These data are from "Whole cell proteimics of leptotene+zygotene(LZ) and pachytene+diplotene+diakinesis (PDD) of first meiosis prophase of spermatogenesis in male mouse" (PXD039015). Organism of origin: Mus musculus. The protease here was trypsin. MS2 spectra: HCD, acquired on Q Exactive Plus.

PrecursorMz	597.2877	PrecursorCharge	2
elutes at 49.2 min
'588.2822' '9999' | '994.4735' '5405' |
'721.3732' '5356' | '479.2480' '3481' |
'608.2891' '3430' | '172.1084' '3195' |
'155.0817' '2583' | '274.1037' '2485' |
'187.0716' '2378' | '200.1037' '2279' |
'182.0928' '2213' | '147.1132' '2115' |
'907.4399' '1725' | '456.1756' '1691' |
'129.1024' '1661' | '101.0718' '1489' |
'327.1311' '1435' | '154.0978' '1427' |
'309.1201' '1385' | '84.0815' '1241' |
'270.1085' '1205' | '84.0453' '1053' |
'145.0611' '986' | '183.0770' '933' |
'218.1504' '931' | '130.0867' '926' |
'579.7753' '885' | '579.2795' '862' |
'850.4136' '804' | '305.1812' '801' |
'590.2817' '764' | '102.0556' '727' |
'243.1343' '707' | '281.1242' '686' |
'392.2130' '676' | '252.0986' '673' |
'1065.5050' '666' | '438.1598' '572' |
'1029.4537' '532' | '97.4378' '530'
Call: QASGELESSSAK 0.99
Mods: none
Elemental formula: C47H80N14O22
Precursor mass error: +3.1 ppm
Explained intensity: 87%
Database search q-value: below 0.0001
Species: Mus musculus
Precursor neutral mass: 1192.561 Da
Peaks accounted for:
588.2822 → precursor-H2O^2+
994.4735 → y10
721.3732 → y7
479.2480 → y5
608.2891 → y6
172.1084 → a2
274.1037 → internal SGE
187.0716 → internal GE
200.1037 → b2
182.0928 → b2-H2O
147.1132 → y1
907.4399 → y9
456.1756 → b5-NH3
129.1024 → y1-H2O
101.0718 → a1
327.1311 → b4-NH3
84.0815 → imm. K-NH3
270.1085 → b3-NH3
84.0453 → imm. E-H2O
145.0611 → internal SG
183.0770 → b2-NH3
218.1504 → y2
130.0867 → y1-NH3
850.4136 → y8
305.1812 → y3
590.2817 → y6-H2O
102.0556 → imm. E
243.1343 → internal EL
392.2130 → y4
1065.5050 → y11
1029.4537 → b11-H2O